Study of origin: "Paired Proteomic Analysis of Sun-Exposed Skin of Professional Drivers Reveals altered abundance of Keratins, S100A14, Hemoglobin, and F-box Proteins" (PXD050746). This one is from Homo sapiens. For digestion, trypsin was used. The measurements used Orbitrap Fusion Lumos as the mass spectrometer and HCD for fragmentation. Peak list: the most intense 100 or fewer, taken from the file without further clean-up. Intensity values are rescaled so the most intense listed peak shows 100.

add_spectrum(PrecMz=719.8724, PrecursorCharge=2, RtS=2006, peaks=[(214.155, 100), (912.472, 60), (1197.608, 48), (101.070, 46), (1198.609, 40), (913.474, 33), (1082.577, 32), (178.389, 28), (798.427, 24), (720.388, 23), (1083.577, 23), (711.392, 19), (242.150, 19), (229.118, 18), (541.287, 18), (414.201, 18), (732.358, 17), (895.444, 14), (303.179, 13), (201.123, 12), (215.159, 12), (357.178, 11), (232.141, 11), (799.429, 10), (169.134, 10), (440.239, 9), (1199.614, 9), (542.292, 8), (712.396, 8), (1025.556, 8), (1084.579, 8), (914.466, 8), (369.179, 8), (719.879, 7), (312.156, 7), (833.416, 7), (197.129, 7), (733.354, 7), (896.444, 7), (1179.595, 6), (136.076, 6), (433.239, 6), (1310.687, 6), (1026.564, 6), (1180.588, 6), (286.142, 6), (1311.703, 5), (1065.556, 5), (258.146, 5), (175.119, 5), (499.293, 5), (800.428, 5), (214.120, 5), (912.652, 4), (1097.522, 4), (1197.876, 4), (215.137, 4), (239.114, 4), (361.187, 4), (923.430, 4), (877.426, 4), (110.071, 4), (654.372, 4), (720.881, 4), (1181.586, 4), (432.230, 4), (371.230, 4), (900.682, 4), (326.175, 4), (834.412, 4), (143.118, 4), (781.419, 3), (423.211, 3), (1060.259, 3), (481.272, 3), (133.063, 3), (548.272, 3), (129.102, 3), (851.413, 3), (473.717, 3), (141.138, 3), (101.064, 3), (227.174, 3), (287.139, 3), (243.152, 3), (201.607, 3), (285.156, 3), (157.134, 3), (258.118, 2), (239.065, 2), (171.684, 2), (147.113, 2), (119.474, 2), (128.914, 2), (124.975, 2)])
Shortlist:
#1 (+57.02)-ALDGINSGITHAGR: high, 85%
#2 other: very low, 15%
PTMs: carbamidomethylation on the N-terminus
Formula: C59H99N21O21
Theoretical neutral mass: 1437.7324 Da
Precursor mass error: -1.5 ppm
Intensity explained: 74%
Source protein: Suprabasin (SBSN, Q6UWP8)
Order not shown by the fragments: none
Labelled peaks: 101.07 a1 | 110.07 imm. H | 175.12 y1 | 201.12 internal-LD-CO | 214.16 a2 | 215.16 a2 M+1 | 229.12 internal-LD | 232.14 y2 | 239.11 internal-TH | 242.15 b2 | 243.15 b2 M+1 | 258.15 internal-SGI | 285.16 internal-GIN | 286.14 internal-LDG | 303.18 y3 | 357.18 b3 | 414.20 b4 | 423.21 y4-NH3 | 440.24 y4 | 541.29 y5 | 542.29 y5 M+1 | 654.37 y6 | 711.39 y7 | 712.40 y7 M+1 | 719.88 precursor²⁺ | 798.43 y8 | 799.43 y8 M+1 | 800.43 y8 M+2 | 895.44 y9-NH3 | 896.44 y9-NH3 M+1 | 912.47 y9 | 913.47 y9 M+1 | 1025.56 y10 | 1026.56 y10 M+1 | 1065.56 y11-NH3 | 1082.58 y11 | 1083.58 y11 M+1 | 1084.58 y11 M+2 | 1179.60 y12-H2O | 1180.59 y12-H2O M+1 | 1181.59 y12-H2O M+2 | 1197.61 y12 | 1198.61 y12 M+1 | 1199.61 y12 M+2 | 1310.69 y13